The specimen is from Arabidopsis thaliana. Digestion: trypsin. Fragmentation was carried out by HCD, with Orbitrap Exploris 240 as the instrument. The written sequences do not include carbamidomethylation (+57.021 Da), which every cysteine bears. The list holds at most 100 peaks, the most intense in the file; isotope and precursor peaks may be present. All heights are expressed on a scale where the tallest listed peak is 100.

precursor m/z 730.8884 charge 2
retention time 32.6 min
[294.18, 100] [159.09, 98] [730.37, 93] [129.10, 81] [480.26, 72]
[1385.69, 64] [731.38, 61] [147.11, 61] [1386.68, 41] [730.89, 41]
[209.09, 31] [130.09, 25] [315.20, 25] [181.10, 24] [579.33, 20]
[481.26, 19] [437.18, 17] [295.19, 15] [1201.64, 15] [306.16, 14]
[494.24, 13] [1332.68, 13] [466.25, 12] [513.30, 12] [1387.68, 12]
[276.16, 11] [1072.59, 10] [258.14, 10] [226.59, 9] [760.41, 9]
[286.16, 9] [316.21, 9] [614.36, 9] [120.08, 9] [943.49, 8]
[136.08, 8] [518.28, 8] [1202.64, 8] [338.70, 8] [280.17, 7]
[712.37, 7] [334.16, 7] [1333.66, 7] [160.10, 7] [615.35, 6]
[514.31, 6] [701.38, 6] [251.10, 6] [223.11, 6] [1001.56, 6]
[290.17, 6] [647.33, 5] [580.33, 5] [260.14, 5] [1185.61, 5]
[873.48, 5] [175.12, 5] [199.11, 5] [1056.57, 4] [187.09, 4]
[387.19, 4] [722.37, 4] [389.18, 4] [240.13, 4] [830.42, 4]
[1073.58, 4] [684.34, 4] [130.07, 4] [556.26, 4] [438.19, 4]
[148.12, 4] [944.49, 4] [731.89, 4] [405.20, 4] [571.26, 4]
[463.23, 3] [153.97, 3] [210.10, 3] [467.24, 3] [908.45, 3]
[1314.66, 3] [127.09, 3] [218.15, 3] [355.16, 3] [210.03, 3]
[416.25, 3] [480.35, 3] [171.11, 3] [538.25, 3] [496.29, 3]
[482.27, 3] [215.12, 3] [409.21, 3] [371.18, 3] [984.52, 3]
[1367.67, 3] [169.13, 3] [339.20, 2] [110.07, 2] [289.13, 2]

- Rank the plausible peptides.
  KMEAQILELEEK, firm, 99%

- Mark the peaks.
  129.10 -> y1-H2O | 130.09 -> y1-NH3 | 147.11 -> y1 | 148.12 -> y1+i | 258.14 -> y2-H2O | 260.14 -> b2 | 276.16 -> y2 | 371.18 -> b3-H2O | 387.19 -> y3-H2O | 389.18 -> b3 | 405.20 -> y3 | 518.28 -> y4 | 571.26 -> b5-NH3 | 647.33 -> y5 | 684.34 -> b6-NH3 | 701.38 -> b6 | 722.37 -> prec-NH3^2 | 730.89 -> prec^2 | 760.41 -> y6 | 873.48 -> y7 | 943.49 -> b8 | 984.52 -> y8-NH3 | 1001.56 -> y8 | 1056.57 -> b9 | 1072.59 -> y9 | 1073.58 -> y9+i | 1185.61 -> b10 | 1201.64 -> y10 | 1202.64 -> y10+i | 1314.66 -> b11 | 1332.68 -> y11

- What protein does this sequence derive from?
  Granule-bound starch synthase 1, chloroplastic/amyloplastic (GBSS1, Q9MAQ0), residues 442 to 453 (shared; other genes: 2).

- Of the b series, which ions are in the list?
  b2, b3, b6, b8, b9, b10 and b11.